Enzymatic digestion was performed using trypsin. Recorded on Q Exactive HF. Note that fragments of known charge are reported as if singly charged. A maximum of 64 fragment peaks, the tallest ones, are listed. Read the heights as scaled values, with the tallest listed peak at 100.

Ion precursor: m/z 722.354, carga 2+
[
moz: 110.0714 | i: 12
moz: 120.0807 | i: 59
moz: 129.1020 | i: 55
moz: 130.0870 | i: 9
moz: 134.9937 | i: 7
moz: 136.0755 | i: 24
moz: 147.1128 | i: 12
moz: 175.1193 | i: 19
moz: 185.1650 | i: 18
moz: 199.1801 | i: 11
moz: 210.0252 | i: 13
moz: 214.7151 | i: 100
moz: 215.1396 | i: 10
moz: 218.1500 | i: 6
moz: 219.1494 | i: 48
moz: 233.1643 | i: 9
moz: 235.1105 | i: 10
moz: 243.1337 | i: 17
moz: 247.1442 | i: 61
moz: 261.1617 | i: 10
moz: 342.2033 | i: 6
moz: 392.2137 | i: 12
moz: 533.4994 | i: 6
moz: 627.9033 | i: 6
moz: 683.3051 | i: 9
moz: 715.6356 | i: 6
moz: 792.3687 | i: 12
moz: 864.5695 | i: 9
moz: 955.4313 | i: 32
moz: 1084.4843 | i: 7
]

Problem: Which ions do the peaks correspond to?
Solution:
y_1 +K: 147.1128
y_4 +GST: 392.2137
y_8: 792.3687
y_9 +Y: 955.4313
y_10 +E: 1084.4843
b_2 +VF: 247.1442
y_1-H2O: 129.1020
y_1-NH3: 130.0870
a_2: 219.1494
int. LE-CO: 215.1396
int. FL-CO: 233.1643
int. LE: 243.1337
int. FL: 261.1617
immonium F: 120.0807
immonium Y: 136.0755

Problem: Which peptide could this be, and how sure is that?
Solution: VFLEYADVDGSTK
How sure: near certain
Next best: -

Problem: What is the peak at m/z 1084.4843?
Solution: At m/z 1084.4843: y_10, corresponding to the last 10 residues (EYADVDGSTK), charge 1+.

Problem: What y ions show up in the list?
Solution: y1, y4, y8, y9 and y10.